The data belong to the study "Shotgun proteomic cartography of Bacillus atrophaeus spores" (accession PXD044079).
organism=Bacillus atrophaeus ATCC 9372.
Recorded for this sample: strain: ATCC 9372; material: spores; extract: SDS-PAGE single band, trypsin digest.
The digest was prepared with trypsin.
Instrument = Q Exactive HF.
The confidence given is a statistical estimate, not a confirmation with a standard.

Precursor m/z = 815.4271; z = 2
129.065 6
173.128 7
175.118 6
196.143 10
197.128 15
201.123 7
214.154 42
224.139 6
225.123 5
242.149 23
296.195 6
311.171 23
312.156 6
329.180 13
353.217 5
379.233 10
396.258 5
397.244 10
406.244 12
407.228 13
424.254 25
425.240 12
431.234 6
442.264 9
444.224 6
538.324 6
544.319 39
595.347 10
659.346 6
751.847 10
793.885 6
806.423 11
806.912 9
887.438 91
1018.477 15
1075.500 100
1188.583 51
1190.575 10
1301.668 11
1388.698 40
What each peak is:
175.118: y1
431.234: y4
544.319: y5
659.346: y6
887.438: y8
444.224: y8++
1018.477: y9
1075.500: y10
1188.583: y11
1301.668: y12
1388.698: y13
242.149: b2
329.180: b3
442.264: b4
224.139: b2-H2O
225.123: b2-NH3
311.171: b3-H2O
312.156: b3-NH3
424.254: b4-H2O
425.240: b4-NH3
538.324: b5-NH3
595.347: b6-NH3
214.154: a2
806.423: precursor-H2O++
806.912: precursor-NH3++
173.128: int. IS-CO
201.123: int. IS
Proposed peptides:
- QISIIGMPMDLGQAR, very strong, 99%
Mods: none | Mass error: +1.1 ppm | Share of listed intensity explained: 83% | Backbone bonds with an ion: 10 of 14 | Protein: Arginase (BATR1942_18215, A0ABM5M2T5) | Residues: 4-18 | Species: Bacillus atrophaeus | Precursor neutral mass: 1628.840 Da